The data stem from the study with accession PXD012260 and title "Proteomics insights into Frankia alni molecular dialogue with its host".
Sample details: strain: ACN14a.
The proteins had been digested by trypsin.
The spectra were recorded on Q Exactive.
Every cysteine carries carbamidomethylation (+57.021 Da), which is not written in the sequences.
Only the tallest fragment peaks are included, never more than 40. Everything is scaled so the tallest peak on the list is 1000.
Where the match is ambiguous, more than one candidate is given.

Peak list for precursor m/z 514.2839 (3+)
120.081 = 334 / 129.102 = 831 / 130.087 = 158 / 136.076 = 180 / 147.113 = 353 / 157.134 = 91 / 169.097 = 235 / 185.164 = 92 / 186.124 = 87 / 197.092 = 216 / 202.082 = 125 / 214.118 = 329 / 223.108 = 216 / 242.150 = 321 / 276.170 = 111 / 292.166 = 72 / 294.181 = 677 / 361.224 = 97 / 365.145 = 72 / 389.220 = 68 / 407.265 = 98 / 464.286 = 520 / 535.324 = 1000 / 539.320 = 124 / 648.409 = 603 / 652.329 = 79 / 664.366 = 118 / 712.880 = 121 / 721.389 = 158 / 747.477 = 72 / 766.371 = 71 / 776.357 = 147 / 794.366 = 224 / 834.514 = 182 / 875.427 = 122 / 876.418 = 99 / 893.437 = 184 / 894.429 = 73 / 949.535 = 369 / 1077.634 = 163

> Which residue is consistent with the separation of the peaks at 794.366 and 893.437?
gap=99.071; residue=valine (V); residue mass=99.068

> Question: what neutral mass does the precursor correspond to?
The expression (m/z − 1.00728) × 3 evaluates to 1539.830 Da.

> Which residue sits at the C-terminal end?
Lysine, symbol K.

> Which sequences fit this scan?
* VNSYKDSVIAGLFK, 0.99

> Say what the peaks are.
{"F immonium": 120.081, "y1-18": 129.102, "y1-17": 130.087, "Y immonium": 136.076, "y1": 147.113, "a2": 186.124, "b2-17": 197.092, "int. NS": 202.082, "b2": 214.118, "int. IAG": 242.150, "y2-18": 276.170, "int. YK": 292.166, "y2": 294.181, "int. NSY": 365.145, "int. AGLF": 389.220, "y3": 407.265, "y4": 464.286, "y5": 535.324, "y10(2+)": 539.320, "y6": 648.409, "y12(2+)": 664.366, "y13-17(2+)": 712.880, "y13(2+)": 721.389, "y7": 747.477, "a7": 766.371, "b7-18": 776.357, "b7": 794.366, "y8": 834.514, "b8-18": 875.427, "b8-17": 876.418, "b8": 893.437, "y9": 949.535, "y10": 1077.634}

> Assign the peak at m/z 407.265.
The annotation at m/z 407.265 is y3, which stands for the last 3 residues (LFK), charge 1+.

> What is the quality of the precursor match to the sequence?
Compared with the calculated m/z (514.2838), the error amounts to +0.1 ppm.

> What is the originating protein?
Dihydrolipoyl dehydrogenase (lpdA, Q0RFF4), residues 87 to 100.